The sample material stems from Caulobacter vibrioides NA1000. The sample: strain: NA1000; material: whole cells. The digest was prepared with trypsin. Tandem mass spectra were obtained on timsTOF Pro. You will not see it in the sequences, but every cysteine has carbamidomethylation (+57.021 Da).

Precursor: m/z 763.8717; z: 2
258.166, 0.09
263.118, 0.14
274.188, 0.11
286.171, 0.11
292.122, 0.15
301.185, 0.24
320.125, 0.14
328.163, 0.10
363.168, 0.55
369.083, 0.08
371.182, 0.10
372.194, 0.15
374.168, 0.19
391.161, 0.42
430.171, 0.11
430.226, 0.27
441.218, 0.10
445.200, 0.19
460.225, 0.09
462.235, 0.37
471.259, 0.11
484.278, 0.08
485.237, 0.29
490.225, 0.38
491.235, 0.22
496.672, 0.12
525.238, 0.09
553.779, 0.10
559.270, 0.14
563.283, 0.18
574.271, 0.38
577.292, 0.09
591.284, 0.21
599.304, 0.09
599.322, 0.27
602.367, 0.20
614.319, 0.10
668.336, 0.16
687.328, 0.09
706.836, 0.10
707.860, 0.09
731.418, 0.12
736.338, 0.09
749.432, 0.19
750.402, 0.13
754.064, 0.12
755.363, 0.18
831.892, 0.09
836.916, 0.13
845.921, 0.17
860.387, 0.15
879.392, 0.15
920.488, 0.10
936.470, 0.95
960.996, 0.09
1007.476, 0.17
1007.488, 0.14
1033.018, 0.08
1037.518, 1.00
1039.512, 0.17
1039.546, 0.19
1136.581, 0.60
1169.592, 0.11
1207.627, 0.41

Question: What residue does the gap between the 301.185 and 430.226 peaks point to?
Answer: Here the gap is 129.041, a match for glutamate (E) with its residue mass of 129.043.

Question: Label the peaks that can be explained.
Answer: y3 at 301.185, b3 at 320.125, a4 at 363.168, b4 at 391.161, y4 at 430.226, y8-NH3++ at 460.225, a5 at 462.235, b5 at 490.225, y5 at 559.270, a6 at 563.283, b6 at 591.284, b7-H2O at 736.338, p-NH3++ at 755.363, y8 at 936.470, y9 at 1037.518, y10 at 1136.581, y11 at 1207.627

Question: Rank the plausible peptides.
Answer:
1) N[+0.9840]GFAVTYTLEEGPK (95%)

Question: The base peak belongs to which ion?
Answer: For m/z 1037.518, the assignment is y9: the last 9 residues (TYTLEEGPK), charge 1+.